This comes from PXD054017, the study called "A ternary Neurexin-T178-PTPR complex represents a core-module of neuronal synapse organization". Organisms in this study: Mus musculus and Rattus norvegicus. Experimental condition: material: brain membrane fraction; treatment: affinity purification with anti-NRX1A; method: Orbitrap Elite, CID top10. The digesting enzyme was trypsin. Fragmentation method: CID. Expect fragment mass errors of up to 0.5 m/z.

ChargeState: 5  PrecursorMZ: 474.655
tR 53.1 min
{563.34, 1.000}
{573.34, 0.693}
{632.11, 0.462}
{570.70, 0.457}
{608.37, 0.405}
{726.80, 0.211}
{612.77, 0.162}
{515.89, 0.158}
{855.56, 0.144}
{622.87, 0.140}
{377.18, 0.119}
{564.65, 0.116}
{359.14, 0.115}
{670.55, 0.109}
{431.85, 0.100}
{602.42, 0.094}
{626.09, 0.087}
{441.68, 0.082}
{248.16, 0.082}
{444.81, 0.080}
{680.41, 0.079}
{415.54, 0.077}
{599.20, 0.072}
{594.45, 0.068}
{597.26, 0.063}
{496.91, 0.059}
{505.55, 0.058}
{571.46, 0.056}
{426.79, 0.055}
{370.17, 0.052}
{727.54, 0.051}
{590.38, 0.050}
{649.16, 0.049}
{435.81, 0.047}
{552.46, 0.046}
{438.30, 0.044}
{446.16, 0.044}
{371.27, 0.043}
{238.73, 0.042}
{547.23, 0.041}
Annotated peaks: y2 at 248.16 | y3 at 377.18 | y4++ at 238.73 | y5 at 547.23 | y9++ at 515.89 | y10++ at 573.34 | y11++ at 622.87 | y12++ at 680.41 | b7++ at 426.79 | b10++ at 563.34 | b11++ at 612.77 | b13++ at 726.80 | b15++ at 855.56 | b15+++ at 570.70 | b17+++ at 632.11 | y3-H2O at 359.14 | b16+++ or b5-H2O at 608.37 | b5 or b17-H2O+++ at 626.09 | b12++ or y18+++ at 670.55
Assignment: M(ox)RGHQLLSADVDIKELAVETK - 0.99
Modified residues: oxidation on M1; Formula: C101H173N29O34S; Calculated monoisotopic mass: 2368.2420 Da; Matched intensity: 77%; Bonds covered: 11 of 20; Observed mass: 2368.239 Da